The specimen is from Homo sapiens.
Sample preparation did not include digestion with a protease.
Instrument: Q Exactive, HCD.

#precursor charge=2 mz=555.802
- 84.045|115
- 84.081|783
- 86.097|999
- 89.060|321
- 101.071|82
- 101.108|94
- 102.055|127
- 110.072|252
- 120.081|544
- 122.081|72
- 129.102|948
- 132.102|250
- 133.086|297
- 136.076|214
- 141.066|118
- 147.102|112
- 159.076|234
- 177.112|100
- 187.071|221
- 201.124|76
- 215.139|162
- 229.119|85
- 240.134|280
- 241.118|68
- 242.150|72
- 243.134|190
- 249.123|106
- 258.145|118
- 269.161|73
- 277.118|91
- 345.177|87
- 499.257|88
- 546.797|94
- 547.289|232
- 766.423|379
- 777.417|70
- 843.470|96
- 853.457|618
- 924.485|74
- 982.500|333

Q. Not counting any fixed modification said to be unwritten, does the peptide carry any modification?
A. Nope.

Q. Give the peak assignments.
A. y1 = 132.102, y6 = 766.423, y7 = 853.457, y8 = 982.500, b2 = 258.145, b3 = 345.177, y2-H2O = 201.124, b2-H2O = 240.134, b2-NH3 = 241.118, a1 = 101.108, precursor-H2O++ = 546.797, precursor-NH3++ = 547.289, imm. E-H2O = 84.045, imm. K-NH3 = 84.081, imm. L/I = 86.097, imm. E = 102.055, imm. F = 120.081

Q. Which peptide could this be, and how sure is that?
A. KESPFFRSL - 99%

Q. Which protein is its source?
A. Beta-adrenergic receptor kinase 1 (GRK2, P25098), residues 448 to 456.

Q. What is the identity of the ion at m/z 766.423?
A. The ion y6 gives the peak at m/z 766.423; it corresponds to the last 6 residues (PFFRSL), charge 1+.

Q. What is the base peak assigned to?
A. The peak at m/z 86.097 belongs to imm. L/I, i.e. the immonium ion of leucine or isoleucine.